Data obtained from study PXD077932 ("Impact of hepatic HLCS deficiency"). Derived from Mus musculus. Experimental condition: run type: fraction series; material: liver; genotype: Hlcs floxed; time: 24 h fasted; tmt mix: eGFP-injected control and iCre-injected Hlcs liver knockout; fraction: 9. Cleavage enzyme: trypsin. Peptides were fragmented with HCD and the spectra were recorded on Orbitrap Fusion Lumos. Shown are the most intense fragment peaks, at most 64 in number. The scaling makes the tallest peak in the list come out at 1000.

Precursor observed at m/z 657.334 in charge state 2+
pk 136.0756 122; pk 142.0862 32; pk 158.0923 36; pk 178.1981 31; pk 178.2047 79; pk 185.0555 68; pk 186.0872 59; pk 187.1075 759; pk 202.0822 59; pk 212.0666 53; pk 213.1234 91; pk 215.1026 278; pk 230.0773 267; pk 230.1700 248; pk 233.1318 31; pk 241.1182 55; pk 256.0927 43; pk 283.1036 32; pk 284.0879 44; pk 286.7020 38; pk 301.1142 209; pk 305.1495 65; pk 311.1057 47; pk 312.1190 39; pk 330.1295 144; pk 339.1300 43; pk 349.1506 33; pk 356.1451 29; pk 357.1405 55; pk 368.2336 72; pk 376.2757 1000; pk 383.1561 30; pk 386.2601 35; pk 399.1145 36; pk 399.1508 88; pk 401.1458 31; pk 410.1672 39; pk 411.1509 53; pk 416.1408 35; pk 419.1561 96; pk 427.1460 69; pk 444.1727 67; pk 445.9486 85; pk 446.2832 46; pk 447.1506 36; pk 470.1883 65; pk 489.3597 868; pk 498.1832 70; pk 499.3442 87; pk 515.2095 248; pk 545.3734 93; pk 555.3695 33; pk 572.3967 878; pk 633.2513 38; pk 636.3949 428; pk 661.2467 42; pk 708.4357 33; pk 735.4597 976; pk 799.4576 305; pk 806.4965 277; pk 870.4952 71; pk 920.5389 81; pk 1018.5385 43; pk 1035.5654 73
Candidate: DVDNAYM(+15.99)IK(+229.16), 0.99
Mods: oxidation on M7 and a TMT 6/10/11-plex tag on K9
Chemical formula: C54[13C]4H93N12[15N]O19S
From protein: Keratin, type II cytoskeletal 2 epidermal (KRT2, P35908)
Neutral mass: 1312.653 Da
Order not fixed by the main ion series: D1-V2
Fragment ions:
376.2757 → y_1
735.4597 → y_4-CH4SO
572.3967 → y_3-CH4SO
489.3597 → y_2
187.1075 → a_2
636.3949 → y_3
799.4576 → y_4
215.1026 → b_2
806.4965 → y_5-CH4SO
230.0773 → internal-DN
515.2095 → b_5
230.1700 → whole tag
301.1142 → internal-DNA
330.1295 → b_3
136.0756 → immonium Y
920.5389 → y_6-CH4SO
1035.5654 → y_7-CH4SO
870.4952 → y_5
498.1832 → b_5-NH3
427.1460 → b_4-NH3
444.1727 → b_4
202.0822 → internal-DN-CO
186.0872 → internal-NA
311.1057 → internal-YM(+15.99)
661.2467 → b_6-NH3
312.1190 → b_3-H2O
158.0923 → internal-NA-CO
349.1506 → internal-NAY